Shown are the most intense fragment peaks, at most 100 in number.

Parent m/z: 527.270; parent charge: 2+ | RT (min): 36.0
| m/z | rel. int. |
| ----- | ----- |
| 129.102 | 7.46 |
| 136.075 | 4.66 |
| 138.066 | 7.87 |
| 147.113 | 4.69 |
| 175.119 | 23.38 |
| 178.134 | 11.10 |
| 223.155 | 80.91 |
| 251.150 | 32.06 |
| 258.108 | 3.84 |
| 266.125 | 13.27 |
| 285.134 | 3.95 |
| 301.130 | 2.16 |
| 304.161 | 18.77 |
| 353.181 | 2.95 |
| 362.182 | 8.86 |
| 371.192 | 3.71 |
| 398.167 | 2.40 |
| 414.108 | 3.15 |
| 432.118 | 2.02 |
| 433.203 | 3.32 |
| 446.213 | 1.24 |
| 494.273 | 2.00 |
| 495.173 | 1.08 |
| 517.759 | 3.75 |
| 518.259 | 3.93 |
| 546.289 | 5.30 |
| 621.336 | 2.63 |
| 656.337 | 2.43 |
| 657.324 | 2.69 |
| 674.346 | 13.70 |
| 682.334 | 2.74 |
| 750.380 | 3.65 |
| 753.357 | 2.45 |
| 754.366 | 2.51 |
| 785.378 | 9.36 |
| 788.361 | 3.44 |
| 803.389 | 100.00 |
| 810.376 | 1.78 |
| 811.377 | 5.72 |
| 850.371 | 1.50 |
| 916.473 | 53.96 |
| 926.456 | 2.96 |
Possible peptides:
1. HIEQLEER - secure, 99%
Matched intensity: 80%; Cleavages seen: 7 of 7; Protein: DNA helicase B (HELB, Q8NG08); Protein positions: 491-498; Observed mass: 1052.525 Da; Order not shown by the fragments: none
Peak annotations: 803.389: y6 | 223.155: a2 | 916.473: y7 | 251.150: b2 | 175.119: y1 | 304.161: y2 | 674.346: y5 | 785.378: y6-H2O | 362.182: b3-H2O | 546.289: y4 | 518.259: precursor-H2O^2+ | 258.108: internal-EQ | 371.192: internal-IEQ | 750.380: b6 | 433.203: y3 | 353.181: internal-IEQ-H2O | 657.324: y5-NH3 | 621.336: b5 | 656.337: y5-H2O

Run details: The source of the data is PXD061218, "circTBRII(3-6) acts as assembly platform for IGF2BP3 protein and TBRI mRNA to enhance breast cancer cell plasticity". The sample under study is from Homo sapiens. RNA pull-down with biotinylated probes and streptavidin beads from MDA-MB-231 lysate; on-bead trypsin digestion; nano C18 LC-MS/MS (120 min gradient) on Orbitrap Exploris 480, data-dependent top 20 HCD. Sample conditions: strain: MDA-MB-231; material: cell lysate; extract: RNA pull-down with biotinylated antisense probe, on-bead tryptic digest. Digestion was done with trypsin. Spectra were recorded on Orbitrap Exploris 480 using HCD fragmentation.